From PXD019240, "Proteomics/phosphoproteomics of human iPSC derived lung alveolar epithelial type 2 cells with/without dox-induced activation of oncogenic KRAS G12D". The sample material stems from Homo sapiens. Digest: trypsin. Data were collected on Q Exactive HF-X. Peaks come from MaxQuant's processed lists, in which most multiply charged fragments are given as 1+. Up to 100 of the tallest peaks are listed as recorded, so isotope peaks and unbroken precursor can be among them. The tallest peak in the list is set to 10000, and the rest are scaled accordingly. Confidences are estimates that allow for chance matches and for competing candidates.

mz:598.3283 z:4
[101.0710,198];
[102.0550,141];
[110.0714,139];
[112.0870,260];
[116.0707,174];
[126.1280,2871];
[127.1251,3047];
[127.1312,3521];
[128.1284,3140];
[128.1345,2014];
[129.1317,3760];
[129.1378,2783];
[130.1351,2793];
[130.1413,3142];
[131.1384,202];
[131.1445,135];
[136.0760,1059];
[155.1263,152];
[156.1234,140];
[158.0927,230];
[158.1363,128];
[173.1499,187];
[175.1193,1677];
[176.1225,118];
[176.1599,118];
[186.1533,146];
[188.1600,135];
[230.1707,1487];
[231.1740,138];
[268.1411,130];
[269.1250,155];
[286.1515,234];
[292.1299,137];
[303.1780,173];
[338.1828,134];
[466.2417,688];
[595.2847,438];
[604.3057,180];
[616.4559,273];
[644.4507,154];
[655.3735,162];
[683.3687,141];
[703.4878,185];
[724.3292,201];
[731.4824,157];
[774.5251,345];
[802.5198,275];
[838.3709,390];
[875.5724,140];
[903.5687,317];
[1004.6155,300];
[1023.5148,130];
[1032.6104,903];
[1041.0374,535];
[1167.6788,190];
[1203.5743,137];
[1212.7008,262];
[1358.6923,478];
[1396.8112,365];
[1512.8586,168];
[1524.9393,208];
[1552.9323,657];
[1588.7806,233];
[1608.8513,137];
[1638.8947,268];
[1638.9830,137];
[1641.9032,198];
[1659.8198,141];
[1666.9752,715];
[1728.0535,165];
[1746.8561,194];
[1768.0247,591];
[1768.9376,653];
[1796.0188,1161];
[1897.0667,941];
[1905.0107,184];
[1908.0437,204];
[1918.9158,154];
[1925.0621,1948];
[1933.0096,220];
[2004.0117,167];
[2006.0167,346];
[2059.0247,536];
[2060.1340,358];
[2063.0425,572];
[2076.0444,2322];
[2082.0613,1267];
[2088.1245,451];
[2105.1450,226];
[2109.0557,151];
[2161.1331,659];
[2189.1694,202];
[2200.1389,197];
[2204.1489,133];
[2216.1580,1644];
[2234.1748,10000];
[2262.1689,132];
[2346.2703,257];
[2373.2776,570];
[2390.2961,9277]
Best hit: (tmt)-GK(tmt)SATEYK(tmt)NEEYQR
Confidence: 99%
Alternative assignments: -
PTMs: a TMT 6/10/11-plex tag on the N-terminus, a TMT 6/10/11-plex tag on K2 and a TMT 6/10/11-plex tag on K8 | Elemental formula: C96[13C]12H171N24[15N]3O33 | Calculated mass: 2389.2846 Da | Mass error: -0.2 ppm | Explained intensity: 69% | Backbone bonds with an ion: 11 of 13 | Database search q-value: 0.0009 | Protein match: YTH domain-containing protein 1 (YTHDC1, Q96MU7) | Position in protein: 89-102 | Precursor neutral mass: 2389.284 Da | Stretches of unproven order: G1-K2, Y7-K8
Annotation:
mz,ion
175.1193,y1
303.1780,y2
466.2417,y3
595.2847,y4
724.3292,y5
838.3709,y6
1358.6923,y8
1588.7806,y10
1659.8198,y11
1746.8561,y12
644.4507,b2
731.4824,b3
802.5198,b4
903.5687,b5
1032.6104,b6
1552.9323,b8
1666.9752,b9
1796.0188,b10
1925.0621,b11
2088.1245,b12
158.0927,y1-17
286.1515,y2-17
1908.0437,b11-17
616.4559,a2
703.4878,a3
774.5251,a4
875.5724,a5
1004.6155,a6
1524.9393,a8
1638.9830,a9
1768.0247,a10
1897.0667,a11
2060.1340,a12
2390.2961,precursor
101.0710,Q immonium
102.0550,E immonium
112.0870,R-17 immonium
136.0760,Y immonium
230.1707,cleaved tag
126.1280,tag reporter
127.1251,tag reporter
127.1312,tag reporter
128.1284,tag reporter
128.1345,tag reporter
129.1317,tag reporter
129.1378,tag reporter
130.1351,tag reporter
130.1413,tag reporter
131.1384,tag reporter
131.1445,tag reporter
176.1225,y1 M+1
231.1740,cleaved tag M+1